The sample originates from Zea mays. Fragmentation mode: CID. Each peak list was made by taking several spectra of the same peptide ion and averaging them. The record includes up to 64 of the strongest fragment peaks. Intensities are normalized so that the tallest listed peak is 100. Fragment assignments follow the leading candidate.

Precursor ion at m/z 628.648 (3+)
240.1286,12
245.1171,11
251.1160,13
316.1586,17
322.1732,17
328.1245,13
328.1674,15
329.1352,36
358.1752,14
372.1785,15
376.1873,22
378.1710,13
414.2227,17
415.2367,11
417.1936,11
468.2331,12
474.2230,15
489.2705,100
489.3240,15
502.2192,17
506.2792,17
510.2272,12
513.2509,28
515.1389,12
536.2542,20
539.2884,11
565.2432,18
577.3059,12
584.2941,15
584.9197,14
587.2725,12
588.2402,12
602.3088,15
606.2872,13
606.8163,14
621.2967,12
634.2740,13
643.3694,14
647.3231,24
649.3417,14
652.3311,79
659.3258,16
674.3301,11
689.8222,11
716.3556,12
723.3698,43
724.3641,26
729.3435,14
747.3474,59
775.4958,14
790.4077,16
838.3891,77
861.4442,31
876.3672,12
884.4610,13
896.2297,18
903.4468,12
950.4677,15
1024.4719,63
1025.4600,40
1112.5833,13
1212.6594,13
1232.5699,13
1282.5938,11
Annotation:
* 245.1171 = y2-NH3
* 329.1352 = b4
* 358.1752 = y4-H2O
* 376.1873 = y4
* 489.2705 = y5
* 513.2509 = b6
* 584.2941 = b7
* 652.3311 = y6
* 723.3698 = y7
* 724.3641 = y7 iso1
* 729.3435 = b8-H2O
* 747.3474 = b8
* 838.3891 = y8
* 1024.4719 = y9
* 1025.4600 = y9 iso1
* 1232.5699 = b12
* 1282.5938 = y11-H2O
Best match: AAADLAAYLWDAYLGGSR
Estimated confidence: 0.99
PTMs: none | Monoisotopic mass: 1882.9214 Da | Matched intensity: 49% | Cleavages seen: 10 of 17